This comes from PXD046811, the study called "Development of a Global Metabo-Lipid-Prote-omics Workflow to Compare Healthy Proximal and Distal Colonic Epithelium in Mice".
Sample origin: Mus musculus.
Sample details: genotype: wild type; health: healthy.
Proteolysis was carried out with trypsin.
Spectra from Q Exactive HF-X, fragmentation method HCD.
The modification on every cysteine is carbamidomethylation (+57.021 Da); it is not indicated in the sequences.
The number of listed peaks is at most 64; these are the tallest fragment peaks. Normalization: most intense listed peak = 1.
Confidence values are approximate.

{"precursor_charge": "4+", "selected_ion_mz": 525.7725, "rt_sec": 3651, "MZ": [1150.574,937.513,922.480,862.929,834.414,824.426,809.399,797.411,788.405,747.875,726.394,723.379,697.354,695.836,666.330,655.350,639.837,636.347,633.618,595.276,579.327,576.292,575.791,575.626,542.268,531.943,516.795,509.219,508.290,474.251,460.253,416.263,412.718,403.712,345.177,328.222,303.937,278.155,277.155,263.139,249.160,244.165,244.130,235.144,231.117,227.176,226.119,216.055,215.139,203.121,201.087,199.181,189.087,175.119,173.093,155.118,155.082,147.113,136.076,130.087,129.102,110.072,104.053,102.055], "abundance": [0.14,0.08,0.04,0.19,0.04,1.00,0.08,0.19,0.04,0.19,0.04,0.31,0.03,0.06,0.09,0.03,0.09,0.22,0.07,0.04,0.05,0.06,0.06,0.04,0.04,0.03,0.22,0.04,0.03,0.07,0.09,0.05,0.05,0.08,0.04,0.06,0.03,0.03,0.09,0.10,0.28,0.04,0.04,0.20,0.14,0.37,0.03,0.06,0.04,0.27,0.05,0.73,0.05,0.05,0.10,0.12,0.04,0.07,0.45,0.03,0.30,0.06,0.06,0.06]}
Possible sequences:
  IYVMVTDKPVCKPCYVK (prob. 99%)
Modified residues: only the fixed ones | Chemical formula: C95H154N22O25S3 | Calculated mass: 2099.0618 Da | Precursor mass error: -0.4 ppm | Matched intensity: 31% | Backbone bonds with an ion: 9 of 16 | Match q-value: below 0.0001 | Protein match: Testin (Tes, P47226) | Measured neutral mass: 2099.061 Da | Residues the ladder does not order: I1-Y2, P9-K12, P13-V16
Peak labels: {"147.113": "y1", "666.330": "y5", "1150.574": "y9", "575.791": "y9++", "639.837": "y10++", "697.354": "y11++", "747.875": "y12++", "797.411": "y13++", "531.943": "y13+++", "862.929": "y14++", "575.626": "y14+++", "277.155": "b2", "129.102": "y1-H2O", "130.087": "y1-NH3", "788.405": "y13-H2O++", "249.160": "a2", "345.177": "internal TDK", "104.053": "imm(M)", "136.076": "imm(Y)", "576.292": "y9++ M+1"}
Likely co-fragmented peptide: LLTSGYLQR/2 at m/z 525.80, with y1 175.119, b2 227.176, b3 328.222, y3 416.263, y4 579.327, y5 636.347, y6 723.379, y7 824.426, y8 937.513